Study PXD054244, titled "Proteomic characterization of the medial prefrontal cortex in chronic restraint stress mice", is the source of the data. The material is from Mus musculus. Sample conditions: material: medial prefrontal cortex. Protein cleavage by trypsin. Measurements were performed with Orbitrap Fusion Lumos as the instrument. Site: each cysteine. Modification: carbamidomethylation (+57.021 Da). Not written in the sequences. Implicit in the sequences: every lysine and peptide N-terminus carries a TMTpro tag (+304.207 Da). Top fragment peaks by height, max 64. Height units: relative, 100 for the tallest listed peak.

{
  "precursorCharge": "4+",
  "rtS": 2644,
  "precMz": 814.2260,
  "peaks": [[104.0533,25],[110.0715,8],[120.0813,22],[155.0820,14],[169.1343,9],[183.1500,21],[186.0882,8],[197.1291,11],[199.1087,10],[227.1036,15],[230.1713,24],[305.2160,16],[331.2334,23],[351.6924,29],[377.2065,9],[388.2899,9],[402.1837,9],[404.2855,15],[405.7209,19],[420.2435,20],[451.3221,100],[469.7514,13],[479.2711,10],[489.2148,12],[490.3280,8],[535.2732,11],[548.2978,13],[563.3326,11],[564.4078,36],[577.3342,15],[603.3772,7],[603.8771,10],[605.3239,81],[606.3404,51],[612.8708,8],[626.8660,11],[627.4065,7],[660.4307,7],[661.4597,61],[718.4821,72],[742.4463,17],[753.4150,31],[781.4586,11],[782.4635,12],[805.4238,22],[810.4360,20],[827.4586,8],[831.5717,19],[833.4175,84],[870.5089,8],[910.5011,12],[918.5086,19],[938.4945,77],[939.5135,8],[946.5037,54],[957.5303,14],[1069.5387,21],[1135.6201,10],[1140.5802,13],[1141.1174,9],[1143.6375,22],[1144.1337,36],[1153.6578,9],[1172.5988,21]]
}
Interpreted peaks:
451.3221  y1
564.4078  y2
661.4597  y3
331.2334  y3++
718.4821  y4
831.5717  y5
420.2435  b1
548.2978  b2
605.3239  b3
833.4175  b5
946.5037  b6
1172.5988  b8
577.3342  a3
805.4238  a5
918.5086  a6
155.0820  internal GP
169.1343  internal PV-CO
186.0882  internal QG
197.1291  internal PV
199.1087  internal PE-CO
227.1036  internal PE
104.0533  imm. M
305.2160  whole tag
Proposed peptide: DQGPMLPEPPKNQSPVVLGPIK - 99%
PTMs: only the fixed ones
Formula: C129[13C]21H248N30[15N]6O40S
Cleavages seen: 11 of 21
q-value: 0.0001
Taxon: Mus musculus
Neutral mass: 3252.875 Da